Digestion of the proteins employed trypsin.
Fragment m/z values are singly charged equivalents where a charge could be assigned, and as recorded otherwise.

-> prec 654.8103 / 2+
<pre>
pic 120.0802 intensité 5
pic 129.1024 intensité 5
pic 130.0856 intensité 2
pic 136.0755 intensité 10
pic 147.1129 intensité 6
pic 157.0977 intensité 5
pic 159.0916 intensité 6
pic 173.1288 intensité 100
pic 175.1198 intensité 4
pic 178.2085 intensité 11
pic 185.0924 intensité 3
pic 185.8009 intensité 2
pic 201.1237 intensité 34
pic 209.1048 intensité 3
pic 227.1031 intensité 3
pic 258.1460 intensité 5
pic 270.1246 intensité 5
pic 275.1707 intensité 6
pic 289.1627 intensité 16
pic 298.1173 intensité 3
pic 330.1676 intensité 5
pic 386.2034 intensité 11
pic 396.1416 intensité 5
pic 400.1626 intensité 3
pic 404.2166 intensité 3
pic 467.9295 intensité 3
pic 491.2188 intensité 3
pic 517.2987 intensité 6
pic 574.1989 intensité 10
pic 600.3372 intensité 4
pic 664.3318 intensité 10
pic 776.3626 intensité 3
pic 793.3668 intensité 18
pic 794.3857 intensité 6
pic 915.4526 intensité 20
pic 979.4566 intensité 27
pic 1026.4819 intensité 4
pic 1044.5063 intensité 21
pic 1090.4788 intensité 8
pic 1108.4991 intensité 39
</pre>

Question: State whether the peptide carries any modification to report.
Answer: Yes. Modification(s): oxidation on M6.

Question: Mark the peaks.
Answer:
y(1)-H2O 129.1024
y(1)-NH3 130.0856
y(1) 147.1129
imm. W 159.0916
a(2) 173.1288
b(2) 201.1237
y(2)-NH3 258.1460
y(2) 275.1707
b(3) 330.1676
y(3)-H2O 386.2034
y(3) 404.2166
y(4) 517.2987
y(5)-CH4SO 600.3372
y(5) 664.3318
y(6) 793.3668
y(7)-CH4SO 915.4526
y(7) 979.4566
y(8)-CH4SO 1044.5063
y(8)-H2O 1090.4788
y(8) 1108.4991

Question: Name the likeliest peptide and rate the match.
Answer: SIEWEM(ox)LEQK
ID confidence: 99%

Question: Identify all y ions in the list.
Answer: y1, y2, y3, y4, y5, y6, y7 and y8.

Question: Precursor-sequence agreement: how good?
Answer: A theoretical m/z of 654.8107 puts the error at -0.5 ppm.